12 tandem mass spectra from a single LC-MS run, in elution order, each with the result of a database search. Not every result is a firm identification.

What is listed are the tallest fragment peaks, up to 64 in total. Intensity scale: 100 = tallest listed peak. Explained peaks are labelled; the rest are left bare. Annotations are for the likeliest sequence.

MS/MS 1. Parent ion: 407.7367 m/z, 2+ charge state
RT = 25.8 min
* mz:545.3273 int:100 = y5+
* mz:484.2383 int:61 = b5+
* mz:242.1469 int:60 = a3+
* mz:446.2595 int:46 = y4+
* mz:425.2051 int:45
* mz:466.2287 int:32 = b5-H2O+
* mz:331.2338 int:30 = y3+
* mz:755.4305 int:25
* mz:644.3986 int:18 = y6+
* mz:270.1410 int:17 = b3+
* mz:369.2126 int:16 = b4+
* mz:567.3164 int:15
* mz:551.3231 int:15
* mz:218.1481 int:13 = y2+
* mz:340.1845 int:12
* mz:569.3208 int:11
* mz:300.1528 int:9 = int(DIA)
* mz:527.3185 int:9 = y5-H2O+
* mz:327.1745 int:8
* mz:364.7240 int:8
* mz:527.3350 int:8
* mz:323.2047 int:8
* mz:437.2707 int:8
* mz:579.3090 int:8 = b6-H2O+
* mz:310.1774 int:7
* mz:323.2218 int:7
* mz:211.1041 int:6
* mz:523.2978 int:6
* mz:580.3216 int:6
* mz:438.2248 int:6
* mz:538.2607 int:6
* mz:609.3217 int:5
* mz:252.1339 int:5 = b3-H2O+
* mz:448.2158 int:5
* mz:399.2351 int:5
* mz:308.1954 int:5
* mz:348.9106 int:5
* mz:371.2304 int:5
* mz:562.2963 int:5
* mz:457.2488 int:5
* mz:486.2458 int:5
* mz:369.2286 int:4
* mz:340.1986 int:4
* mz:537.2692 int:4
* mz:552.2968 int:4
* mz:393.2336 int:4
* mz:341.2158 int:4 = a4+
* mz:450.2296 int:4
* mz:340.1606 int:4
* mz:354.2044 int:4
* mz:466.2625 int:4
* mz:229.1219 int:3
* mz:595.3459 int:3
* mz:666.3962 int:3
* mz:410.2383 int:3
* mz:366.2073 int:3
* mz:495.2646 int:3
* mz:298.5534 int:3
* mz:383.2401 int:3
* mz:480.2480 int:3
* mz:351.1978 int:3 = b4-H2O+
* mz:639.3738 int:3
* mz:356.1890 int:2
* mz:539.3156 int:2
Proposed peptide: ST[-18.0106]VVDIAK
Match confidence: tentative
Competing matches: S[-18.0106]TVVDIAK (doubtful)
These differ only in where the modification sits.

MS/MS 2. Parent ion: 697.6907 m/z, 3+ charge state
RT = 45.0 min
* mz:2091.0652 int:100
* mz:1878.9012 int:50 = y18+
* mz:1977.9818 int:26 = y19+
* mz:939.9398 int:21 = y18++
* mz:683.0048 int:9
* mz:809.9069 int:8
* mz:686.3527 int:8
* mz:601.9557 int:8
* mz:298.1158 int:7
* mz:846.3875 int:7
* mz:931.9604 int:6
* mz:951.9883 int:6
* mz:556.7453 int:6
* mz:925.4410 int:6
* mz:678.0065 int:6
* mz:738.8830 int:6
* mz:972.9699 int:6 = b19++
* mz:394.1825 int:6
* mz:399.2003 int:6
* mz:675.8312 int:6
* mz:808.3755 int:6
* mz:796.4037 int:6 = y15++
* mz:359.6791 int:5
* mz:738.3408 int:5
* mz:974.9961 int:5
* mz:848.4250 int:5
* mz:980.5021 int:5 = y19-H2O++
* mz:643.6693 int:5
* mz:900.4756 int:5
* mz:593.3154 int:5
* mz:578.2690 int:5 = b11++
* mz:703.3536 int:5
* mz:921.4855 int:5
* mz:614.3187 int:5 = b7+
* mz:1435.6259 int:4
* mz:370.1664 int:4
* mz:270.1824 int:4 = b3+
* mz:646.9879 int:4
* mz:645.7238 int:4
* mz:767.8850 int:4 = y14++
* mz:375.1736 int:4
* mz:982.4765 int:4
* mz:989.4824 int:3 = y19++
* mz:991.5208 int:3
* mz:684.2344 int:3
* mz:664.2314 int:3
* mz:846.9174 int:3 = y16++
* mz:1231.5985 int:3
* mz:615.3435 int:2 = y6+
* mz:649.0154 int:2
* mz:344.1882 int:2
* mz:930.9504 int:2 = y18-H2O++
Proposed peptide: IVGETGGKDFIIAHPSANVK with a calcium ion in place of two protons (+37.947 Da) (unlocalised)
Match confidence: fairly confident
Competing matches: none

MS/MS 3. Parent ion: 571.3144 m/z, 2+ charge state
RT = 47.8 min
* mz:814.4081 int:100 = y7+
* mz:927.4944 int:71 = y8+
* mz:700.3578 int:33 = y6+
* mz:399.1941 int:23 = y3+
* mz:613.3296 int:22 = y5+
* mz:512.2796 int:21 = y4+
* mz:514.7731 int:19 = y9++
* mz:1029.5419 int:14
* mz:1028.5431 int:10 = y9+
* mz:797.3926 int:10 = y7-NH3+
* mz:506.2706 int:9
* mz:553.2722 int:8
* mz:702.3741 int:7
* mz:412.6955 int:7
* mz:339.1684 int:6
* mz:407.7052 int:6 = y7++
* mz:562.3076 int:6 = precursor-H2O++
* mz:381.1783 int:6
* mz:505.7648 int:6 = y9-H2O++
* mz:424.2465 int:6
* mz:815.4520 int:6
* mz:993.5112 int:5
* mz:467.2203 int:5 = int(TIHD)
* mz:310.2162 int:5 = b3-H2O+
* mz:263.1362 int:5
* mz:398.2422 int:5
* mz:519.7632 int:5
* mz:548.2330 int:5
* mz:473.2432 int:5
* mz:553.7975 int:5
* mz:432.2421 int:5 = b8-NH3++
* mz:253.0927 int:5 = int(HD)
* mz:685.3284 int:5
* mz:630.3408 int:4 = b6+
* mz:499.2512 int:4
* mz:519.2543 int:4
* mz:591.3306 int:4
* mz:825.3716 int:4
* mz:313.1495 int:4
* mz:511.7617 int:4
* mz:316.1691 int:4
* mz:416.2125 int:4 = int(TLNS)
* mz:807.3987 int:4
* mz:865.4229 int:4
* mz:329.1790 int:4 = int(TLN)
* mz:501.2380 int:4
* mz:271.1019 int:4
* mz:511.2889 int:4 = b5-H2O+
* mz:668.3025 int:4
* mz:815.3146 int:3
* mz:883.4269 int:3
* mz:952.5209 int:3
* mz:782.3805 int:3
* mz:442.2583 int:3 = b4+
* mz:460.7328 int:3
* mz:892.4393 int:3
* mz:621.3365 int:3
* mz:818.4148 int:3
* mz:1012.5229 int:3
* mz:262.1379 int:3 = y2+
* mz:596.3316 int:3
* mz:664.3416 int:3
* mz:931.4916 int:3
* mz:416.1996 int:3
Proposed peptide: LTLNSTIHDK
Match confidence: confident
Competing matches: none
Mods: none
Theoretical neutral mass: 1140.6139 Da
Protein: TonB-dependent receptor, plug (Fjoh_1438, A5FJZ8)
Specificity: one end was not made by the enzyme

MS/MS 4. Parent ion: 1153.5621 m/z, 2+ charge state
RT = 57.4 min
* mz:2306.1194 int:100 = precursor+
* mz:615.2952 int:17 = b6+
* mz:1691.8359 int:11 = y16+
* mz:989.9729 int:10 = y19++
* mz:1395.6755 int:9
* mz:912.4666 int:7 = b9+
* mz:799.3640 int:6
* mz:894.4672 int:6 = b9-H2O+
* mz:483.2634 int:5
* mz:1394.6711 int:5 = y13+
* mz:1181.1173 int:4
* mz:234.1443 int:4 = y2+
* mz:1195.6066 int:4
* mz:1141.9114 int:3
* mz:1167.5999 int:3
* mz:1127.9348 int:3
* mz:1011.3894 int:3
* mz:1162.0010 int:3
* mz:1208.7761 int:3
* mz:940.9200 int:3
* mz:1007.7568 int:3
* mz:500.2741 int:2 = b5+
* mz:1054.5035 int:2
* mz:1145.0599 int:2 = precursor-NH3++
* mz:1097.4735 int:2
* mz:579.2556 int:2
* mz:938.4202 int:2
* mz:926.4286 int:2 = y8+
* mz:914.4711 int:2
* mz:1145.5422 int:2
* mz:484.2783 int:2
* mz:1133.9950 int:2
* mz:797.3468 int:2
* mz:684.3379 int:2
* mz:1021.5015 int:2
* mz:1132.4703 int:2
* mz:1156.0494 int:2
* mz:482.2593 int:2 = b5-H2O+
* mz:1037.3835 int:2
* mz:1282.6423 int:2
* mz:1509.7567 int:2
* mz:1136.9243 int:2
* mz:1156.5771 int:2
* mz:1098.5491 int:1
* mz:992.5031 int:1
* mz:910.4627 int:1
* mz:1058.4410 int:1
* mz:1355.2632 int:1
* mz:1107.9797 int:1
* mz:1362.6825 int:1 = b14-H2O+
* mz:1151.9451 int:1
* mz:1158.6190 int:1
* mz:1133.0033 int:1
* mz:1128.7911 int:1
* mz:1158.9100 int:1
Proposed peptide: DIVTADPSLPNASVQN[+0.9840]GTQYSK
Match confidence: tentative
Competing matches: DIVTADPSLPNASVQ[+0.9840]NGTQYSK (doubtful); DIVTADPSLPNASVQNGTQ[+0.9840]YSK (doubtful)
These differ only in where the modification sits.

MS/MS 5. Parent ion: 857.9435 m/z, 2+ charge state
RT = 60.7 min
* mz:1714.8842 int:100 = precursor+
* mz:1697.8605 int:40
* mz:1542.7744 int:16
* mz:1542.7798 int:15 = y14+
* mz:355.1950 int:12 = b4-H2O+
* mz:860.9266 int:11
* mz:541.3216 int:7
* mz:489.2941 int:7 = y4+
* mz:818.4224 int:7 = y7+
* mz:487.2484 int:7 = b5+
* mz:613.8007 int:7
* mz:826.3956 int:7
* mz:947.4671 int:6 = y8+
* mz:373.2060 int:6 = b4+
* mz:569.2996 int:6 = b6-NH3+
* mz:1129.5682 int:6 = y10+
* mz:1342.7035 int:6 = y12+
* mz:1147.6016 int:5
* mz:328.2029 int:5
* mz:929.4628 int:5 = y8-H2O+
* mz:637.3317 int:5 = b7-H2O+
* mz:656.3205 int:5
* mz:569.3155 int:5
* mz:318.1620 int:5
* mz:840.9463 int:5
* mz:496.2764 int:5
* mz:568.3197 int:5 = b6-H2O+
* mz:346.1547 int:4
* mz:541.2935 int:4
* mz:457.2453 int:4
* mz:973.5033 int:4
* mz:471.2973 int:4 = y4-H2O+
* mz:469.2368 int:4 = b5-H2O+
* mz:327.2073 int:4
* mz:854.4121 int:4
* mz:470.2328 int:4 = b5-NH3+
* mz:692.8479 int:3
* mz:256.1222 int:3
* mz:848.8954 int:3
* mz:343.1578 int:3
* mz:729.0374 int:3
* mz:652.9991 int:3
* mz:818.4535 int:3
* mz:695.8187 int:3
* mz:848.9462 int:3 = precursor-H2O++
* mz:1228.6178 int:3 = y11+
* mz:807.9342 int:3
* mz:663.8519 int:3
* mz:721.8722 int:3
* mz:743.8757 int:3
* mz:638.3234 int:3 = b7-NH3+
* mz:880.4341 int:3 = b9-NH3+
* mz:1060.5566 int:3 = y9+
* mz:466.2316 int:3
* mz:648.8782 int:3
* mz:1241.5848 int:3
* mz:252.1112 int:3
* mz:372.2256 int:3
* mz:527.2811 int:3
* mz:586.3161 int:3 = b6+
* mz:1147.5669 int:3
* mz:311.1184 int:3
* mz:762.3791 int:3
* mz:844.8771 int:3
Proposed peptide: TATVNVS[-18.0106]LEEEATQLK
Match confidence: fairly confident
Competing matches: none
Mods: dehydration on S7
Theoretical neutral mass: 1713.8785 Da

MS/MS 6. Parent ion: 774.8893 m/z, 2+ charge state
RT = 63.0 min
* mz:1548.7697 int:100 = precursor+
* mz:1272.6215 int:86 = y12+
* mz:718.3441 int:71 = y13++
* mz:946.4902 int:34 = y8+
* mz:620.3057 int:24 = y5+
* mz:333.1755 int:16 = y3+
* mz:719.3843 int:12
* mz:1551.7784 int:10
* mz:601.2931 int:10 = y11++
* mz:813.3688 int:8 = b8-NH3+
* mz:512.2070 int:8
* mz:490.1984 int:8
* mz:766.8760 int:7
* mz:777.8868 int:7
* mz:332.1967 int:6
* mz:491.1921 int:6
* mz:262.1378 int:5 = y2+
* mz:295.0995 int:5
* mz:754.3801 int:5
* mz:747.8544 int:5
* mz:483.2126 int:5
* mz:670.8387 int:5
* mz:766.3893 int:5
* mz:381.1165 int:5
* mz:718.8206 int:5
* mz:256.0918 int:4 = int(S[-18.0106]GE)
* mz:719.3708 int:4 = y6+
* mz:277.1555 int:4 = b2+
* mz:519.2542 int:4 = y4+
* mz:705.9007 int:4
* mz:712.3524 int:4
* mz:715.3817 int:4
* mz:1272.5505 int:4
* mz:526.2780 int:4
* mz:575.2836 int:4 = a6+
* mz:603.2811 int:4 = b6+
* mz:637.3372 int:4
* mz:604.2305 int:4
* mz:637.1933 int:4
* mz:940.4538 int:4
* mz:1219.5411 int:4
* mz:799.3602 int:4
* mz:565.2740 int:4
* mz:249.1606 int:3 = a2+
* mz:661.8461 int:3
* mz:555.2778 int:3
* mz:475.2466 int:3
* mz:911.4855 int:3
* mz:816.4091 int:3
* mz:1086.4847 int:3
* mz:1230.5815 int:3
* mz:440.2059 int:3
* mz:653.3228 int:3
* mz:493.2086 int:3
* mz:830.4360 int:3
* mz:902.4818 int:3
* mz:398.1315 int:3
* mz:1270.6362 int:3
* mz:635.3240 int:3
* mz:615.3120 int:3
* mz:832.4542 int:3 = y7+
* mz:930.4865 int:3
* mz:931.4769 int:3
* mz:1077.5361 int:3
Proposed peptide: IYAS[-18.0106]GENLVTWADK
Match confidence: tentative
Competing matches: IYASGE[-18.0106]NLVTWADK (doubtful)
These differ only in where the modification sits.

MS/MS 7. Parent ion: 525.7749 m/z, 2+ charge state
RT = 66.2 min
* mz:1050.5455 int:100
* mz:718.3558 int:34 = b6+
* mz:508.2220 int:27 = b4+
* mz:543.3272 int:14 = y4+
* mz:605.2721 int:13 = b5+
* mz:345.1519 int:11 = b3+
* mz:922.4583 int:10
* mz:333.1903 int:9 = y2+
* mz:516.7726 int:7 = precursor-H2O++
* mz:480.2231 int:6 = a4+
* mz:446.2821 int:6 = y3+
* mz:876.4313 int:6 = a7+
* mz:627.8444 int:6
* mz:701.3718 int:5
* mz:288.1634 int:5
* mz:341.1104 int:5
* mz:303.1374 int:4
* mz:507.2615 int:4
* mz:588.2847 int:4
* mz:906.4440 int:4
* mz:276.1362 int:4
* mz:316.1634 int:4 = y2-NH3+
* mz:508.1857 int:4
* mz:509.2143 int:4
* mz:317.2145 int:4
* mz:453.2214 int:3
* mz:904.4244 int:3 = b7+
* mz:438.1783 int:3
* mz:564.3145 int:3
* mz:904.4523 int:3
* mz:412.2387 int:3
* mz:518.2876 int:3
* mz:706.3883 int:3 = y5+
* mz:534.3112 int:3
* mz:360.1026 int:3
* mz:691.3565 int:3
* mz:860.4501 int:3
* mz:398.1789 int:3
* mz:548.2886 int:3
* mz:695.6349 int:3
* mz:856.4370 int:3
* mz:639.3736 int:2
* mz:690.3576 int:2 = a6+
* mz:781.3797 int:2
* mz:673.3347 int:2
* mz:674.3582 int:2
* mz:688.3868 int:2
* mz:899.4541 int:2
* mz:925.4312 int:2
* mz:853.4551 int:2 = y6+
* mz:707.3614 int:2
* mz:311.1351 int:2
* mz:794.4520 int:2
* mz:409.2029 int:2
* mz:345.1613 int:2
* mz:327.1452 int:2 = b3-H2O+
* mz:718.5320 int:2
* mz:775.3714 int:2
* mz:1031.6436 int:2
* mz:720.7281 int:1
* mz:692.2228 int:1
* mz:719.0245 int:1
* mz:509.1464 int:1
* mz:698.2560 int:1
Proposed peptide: QS[-18.0106]FYPLWK
Match confidence: fairly confident
Competing matches: none
Mods: dehydration on S2
Theoretical neutral mass: 1049.5335 Da
Protein: Type IV secretion system putative lipoprotein virB7 (SAMN05444388_10113, A0A1M5FMN5)

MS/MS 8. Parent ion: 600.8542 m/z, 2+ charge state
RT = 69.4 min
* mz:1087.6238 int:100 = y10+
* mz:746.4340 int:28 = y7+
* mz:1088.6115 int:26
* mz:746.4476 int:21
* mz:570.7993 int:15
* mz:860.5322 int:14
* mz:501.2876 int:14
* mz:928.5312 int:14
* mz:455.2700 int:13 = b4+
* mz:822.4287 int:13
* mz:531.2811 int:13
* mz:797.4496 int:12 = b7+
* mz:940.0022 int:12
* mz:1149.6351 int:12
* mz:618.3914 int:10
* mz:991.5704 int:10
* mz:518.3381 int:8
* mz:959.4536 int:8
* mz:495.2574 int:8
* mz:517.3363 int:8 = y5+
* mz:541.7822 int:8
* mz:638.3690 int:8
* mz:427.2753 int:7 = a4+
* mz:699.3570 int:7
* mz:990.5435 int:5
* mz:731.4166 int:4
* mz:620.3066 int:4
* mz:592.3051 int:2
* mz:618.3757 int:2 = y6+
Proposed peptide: LPMIQTIGSLK
Match confidence: confident
Competing matches: none
Mods: none
Theoretical neutral mass: 1199.6948 Da
Specificity: one end was not made by the enzyme

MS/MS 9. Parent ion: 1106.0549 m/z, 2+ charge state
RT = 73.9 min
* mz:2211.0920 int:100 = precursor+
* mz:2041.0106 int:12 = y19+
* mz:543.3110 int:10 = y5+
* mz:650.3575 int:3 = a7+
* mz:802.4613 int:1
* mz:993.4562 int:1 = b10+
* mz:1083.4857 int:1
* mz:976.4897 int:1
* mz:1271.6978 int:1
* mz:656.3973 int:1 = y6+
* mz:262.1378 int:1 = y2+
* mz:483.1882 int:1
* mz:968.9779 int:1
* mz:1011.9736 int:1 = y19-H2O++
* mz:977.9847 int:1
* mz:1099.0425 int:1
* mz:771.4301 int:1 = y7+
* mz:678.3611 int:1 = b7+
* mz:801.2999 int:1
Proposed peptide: GIPATTHDEASFNVDIPLADK
Match confidence: fairly confident
Competing matches: none
Mods: none
Theoretical neutral mass: 2210.0855 Da
Protein: TonB-linked outer membrane protein, SusC/RagA family (SAMN05444388_101374, A0A1M5GE35)
Specificity: one end was not made by the enzyme

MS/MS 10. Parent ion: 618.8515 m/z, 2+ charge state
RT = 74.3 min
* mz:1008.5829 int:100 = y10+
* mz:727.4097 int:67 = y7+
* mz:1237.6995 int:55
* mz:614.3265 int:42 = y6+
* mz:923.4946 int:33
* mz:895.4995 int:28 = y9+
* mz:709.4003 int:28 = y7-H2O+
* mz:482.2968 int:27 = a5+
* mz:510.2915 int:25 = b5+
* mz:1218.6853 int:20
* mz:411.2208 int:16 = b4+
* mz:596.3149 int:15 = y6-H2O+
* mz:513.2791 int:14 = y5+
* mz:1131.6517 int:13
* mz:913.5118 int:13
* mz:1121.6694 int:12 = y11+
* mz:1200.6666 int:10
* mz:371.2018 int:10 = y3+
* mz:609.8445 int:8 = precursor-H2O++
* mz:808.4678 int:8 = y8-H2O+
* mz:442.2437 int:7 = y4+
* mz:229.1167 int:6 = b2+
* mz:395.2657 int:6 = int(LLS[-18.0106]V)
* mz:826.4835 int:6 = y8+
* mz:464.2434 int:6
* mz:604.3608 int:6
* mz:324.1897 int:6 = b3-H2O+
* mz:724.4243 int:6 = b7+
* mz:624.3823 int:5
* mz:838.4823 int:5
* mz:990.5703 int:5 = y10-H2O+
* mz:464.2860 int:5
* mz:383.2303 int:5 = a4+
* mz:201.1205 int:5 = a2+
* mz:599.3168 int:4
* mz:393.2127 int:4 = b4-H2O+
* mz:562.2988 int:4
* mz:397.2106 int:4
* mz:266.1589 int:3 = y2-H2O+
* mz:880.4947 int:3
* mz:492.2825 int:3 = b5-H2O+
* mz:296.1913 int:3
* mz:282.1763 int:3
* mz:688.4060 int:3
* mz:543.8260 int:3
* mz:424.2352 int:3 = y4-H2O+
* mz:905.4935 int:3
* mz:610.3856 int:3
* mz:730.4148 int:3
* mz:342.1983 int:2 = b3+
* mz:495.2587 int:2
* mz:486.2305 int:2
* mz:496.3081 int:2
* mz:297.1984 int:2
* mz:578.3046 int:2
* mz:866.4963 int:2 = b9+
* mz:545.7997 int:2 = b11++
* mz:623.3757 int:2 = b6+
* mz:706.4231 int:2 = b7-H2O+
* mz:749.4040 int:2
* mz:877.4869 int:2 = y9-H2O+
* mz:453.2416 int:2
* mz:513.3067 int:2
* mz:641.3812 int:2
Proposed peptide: DLLS[-18.0106]VLTAASHK
Match confidence: fairly confident
Competing matches: none
Mods: dehydration on S4
Theoretical neutral mass: 1235.6874 Da
Protein: RagB/SusD domain protein (Fjoh_0404, A5FMX2)

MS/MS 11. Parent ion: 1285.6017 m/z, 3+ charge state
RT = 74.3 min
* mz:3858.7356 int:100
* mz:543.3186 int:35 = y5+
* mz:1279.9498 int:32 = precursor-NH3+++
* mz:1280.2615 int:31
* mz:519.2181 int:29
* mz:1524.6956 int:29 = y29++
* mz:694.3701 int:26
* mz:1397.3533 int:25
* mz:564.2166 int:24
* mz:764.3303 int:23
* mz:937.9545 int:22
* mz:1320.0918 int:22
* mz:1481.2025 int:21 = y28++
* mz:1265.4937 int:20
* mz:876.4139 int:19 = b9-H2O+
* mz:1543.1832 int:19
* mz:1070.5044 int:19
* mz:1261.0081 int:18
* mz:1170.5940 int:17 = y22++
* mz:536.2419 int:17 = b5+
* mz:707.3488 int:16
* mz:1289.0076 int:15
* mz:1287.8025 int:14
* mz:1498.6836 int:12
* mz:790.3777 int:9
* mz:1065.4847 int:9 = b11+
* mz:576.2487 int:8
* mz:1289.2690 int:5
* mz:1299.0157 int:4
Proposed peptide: GTYVDGITSGNDATYQGIPATTHDEASFN[+0.9840]VDIPLADK
Match confidence: doubtful
Competing matches: GTYVDGITSGNDATYQ[+0.9840]GIPATTHDEASFNVDIPLADK (doubtful); GTYVDGITSGN[+0.9840]DATYQGIPATTHDEASFNVDIPLADK (doubtful)
These differ only in where the modification sits.

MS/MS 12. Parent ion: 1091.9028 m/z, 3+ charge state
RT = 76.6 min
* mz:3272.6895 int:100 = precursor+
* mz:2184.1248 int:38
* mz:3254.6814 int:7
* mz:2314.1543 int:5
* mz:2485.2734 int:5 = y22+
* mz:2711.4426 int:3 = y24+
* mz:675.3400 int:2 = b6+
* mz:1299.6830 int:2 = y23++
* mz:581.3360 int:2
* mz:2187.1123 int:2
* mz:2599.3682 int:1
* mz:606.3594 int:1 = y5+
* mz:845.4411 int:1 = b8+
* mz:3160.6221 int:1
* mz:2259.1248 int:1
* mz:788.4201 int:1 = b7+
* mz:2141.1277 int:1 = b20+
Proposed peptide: IMTSELLGLGLLDKADVQNENPEWPAYKK as its M+1 isotope
Match confidence: tentative
Competing matches: none

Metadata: Organism(s): Flavobacterium johnsoniae. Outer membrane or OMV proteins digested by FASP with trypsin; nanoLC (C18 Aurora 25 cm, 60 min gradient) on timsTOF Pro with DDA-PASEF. Experimental condition: medium: CYE medium. Proteolytic enzyme: trypsin. For these measurements the instrument was timsTOF Pro.